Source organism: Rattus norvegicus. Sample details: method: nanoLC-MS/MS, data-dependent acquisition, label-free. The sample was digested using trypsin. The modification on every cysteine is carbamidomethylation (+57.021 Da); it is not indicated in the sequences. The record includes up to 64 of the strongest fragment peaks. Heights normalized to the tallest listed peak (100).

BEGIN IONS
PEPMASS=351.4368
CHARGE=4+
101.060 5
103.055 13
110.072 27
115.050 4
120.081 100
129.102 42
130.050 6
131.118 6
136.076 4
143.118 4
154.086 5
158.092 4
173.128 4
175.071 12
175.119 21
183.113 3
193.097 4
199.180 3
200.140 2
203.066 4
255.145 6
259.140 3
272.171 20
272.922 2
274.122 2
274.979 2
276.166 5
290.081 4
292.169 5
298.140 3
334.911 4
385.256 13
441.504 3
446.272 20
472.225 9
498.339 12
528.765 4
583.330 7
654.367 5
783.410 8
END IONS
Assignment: FAKLCEAHGITR - very strong, 99%
Elemental formula: C61H99N19O17S | Calculated mass: 1401.7187 Da | Mass error: -0.4 ppm | Bond coverage: 8 of 11 | Precursor neutral mass: 1401.718 Da
Fragment annotation:
110.072 H immonium
120.081 F immonium
158.092 y1-17
175.119 y1
200.140 internal AK
259.140 y2-17
274.122 internal LC
276.166 y2
290.081 internal CE
292.169 y5^2
446.272 y4
472.225 y8^2
528.765 y9^2
583.330 y5
654.367 y6
783.410 y7